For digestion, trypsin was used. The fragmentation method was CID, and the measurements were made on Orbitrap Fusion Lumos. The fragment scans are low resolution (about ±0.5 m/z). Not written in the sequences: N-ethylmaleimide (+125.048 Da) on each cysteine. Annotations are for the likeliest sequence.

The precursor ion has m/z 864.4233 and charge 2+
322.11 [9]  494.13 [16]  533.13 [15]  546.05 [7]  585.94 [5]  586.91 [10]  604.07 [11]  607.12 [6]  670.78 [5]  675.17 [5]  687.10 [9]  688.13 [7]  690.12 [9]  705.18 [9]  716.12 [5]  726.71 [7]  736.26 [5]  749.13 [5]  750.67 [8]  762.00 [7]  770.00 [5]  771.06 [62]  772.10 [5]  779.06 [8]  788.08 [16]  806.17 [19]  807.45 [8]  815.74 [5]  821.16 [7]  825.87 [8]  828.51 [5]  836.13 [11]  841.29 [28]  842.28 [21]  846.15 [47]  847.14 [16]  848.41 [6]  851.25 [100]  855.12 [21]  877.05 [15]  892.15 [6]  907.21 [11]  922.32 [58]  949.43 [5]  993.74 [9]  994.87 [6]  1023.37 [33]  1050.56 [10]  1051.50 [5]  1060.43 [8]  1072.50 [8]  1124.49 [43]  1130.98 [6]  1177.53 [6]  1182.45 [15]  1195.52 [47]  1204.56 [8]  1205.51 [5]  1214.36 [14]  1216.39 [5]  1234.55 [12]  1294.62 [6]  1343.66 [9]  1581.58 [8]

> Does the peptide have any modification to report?
Nope.

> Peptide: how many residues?
Residue count: 16.

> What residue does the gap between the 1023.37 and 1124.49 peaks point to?
Gap of 101.12 observed, consistent with residue mass 101.05 for threonine (T).

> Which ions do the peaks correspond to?
mz,ion
322.11,y2
494.13,y4
607.12,y5
851.25,y7
922.32,y8
1023.37,y9
1124.49,y10
1195.52,y11
1294.62,y12
779.06,y14^2+
836.13,y15^2+
533.13,b5
604.07,b6
705.18,b7
806.17,b8
877.05,b9
1234.55,b12
736.26,y6-H2O
1177.53,y11-H2O
585.94,b6-H2O
687.10,b7-H2O
788.08,b8-H2O
1216.39,b12-H2O
855.12,precursor-H2O^2+

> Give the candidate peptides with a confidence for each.
GNFDVATTAPFIGDFR
Match confidence: 99%
Other possibilities: nothing close

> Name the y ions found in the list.
y2, y4, y5, y7, y8, y9, y10, y11, y12, y14 and y15.

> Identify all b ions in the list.
b5, b6, b7, b8, b9 and b12.

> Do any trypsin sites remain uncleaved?
Count: 0.